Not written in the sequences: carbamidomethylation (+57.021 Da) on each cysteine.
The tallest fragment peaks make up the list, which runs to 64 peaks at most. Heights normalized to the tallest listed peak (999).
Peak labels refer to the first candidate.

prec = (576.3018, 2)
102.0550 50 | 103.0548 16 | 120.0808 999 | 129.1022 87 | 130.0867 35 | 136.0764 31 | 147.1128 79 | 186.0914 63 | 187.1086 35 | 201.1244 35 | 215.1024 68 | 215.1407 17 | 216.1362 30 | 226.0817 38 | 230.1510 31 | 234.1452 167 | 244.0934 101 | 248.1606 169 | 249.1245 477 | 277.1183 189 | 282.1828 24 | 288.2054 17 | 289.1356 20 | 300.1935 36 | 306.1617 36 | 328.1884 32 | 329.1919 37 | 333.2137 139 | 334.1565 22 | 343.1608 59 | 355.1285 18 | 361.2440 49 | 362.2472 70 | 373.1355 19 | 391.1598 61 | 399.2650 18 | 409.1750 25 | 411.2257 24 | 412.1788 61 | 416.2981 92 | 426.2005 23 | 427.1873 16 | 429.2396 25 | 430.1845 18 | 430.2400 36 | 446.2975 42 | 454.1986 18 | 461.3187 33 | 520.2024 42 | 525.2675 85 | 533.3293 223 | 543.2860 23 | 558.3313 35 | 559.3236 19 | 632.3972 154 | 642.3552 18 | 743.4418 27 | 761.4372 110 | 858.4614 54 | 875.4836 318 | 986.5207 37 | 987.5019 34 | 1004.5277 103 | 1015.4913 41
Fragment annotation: y1 +K 147.1128, y2 +S 234.1452, y3 +V 333.2137, y4 +I 446.2975, y5 +S 533.3293, y6 +V 632.3972, y7 +E 761.4372, y8 +N 875.4836, y9 +E 1004.5277, b2 +FE 277.1183, b3 +N 391.1598, b4 +E 520.2024, y1-H2O 129.1022, y1-NH3 130.0867, y2-H2O 216.1362, y8-NH3 858.4614, y8-H2O^2 429.2396, y9-H2O 986.5207, y9-NH3 987.5019, a2 249.1245, VS internal 187.1086, SI internal 201.1244, EN-H2O internal 226.0817, EN internal 244.0934, VSI-H2O internal 282.1828, VSI internal 300.1935, NEV internal 343.1608, ENE internal 373.1355, imm E 102.0550, imm F 120.0808
Sequences that fit:
  FENEVSIVSK (confidence 99%)
Modifications: none; Elemental formula: C51H82N12O18; Monoisotopic mass: 1150.5870 Da; Matched intensity: 74%; Backbone bonds with an ion: 9 of 9; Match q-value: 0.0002; Source protein: Altered inheritance of mitochondria protein 36, mitochondrial (AIM36, Q03798); Position in protein: 221-230; Protein's organism: Saccharomyces cerevisiae; Precursor neutral mass: 1150.589 Da; Order taken from the database: none

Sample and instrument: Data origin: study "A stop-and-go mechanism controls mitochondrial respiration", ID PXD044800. Organism(s): Saccharomyces cerevisiae. The sample: material: mitochondria. For digestion, trypsin was used. The spectra were recorded on Orbitrap Exploris 480.